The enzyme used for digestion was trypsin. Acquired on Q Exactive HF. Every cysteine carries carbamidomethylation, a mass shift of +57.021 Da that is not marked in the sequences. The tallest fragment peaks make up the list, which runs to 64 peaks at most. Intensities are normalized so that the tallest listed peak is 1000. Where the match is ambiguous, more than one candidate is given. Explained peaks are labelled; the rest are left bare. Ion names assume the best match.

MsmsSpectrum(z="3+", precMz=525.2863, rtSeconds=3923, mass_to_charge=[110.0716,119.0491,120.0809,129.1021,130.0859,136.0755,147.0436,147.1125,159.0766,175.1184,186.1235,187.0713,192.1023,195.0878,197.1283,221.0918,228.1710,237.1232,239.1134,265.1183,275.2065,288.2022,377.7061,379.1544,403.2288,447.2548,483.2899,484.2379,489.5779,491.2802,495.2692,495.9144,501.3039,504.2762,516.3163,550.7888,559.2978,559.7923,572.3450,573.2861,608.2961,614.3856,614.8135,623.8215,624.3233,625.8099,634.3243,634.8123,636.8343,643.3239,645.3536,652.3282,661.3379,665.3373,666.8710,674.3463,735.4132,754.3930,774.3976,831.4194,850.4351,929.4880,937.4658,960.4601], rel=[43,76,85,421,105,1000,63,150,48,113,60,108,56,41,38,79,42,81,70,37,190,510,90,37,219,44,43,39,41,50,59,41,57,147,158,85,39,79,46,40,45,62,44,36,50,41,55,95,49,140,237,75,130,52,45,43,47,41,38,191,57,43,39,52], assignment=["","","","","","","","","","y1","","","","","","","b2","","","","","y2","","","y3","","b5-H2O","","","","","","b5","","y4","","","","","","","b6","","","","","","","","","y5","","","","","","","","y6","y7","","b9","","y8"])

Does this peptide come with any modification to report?
The answer is no.

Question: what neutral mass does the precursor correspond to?
The value is 1572.837 Da, the product of (m/z − 1.00728) and 3.

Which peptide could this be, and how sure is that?
VKATTLEGEEIDIR
Est. probability: 0.99